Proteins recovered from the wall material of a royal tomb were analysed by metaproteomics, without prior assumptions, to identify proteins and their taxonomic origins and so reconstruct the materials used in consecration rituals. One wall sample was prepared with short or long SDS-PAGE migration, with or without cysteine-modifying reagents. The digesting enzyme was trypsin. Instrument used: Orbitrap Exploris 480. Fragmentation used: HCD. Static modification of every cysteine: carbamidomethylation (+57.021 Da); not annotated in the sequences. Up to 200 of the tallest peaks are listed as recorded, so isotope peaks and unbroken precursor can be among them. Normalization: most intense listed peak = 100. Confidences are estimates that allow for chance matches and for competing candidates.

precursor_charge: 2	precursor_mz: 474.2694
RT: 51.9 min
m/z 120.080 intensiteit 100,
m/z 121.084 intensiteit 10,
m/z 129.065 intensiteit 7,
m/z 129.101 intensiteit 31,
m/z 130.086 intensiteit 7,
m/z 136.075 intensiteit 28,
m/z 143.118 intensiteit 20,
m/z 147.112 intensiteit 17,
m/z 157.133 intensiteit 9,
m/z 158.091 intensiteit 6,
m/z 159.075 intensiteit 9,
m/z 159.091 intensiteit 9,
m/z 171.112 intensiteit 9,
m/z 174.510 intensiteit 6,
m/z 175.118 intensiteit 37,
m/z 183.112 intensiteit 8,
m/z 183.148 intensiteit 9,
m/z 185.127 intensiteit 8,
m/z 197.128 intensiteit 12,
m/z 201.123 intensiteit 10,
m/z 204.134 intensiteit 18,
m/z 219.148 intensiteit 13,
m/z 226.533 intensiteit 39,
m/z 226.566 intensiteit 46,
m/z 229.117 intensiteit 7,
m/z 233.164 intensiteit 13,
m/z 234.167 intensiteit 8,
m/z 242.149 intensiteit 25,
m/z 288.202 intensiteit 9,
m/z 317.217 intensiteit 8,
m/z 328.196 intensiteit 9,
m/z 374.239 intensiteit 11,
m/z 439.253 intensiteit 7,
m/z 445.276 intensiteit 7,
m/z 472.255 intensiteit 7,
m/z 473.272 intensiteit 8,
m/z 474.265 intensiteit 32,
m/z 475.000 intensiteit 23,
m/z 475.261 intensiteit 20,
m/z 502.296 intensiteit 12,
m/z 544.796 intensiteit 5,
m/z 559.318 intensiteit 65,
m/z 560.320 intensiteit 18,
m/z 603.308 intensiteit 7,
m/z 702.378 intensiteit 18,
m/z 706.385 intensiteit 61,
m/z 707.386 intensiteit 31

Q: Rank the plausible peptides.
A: AGLFGGAGLGK
Reliability: confident, 99%

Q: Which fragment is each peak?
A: imm. F = 120.080; imm. F M+1 = 121.084; b2+ = 129.065; y1-H2O+ = 129.101; y1-NH3+ = 130.086; int GL-CO = 143.118; y1+ = 147.112; int GL = 171.112; y2+ = 204.134; b3+ = 242.149; y3+ = 317.217; y4+ = 374.239; y5+ = 445.276; parent++ = 474.265; y6+ = 502.296; y7+ = 559.318; y7+ M+1 = 560.320; y8+ = 706.385; y8+ M+1 = 707.386

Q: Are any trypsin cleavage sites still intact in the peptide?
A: None were missed.

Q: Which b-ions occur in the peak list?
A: b2 and b3.

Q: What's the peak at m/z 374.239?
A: The ion y4+ gives the peak at m/z 374.239; it corresponds to the last 4 residues (GLGK), charge 1+.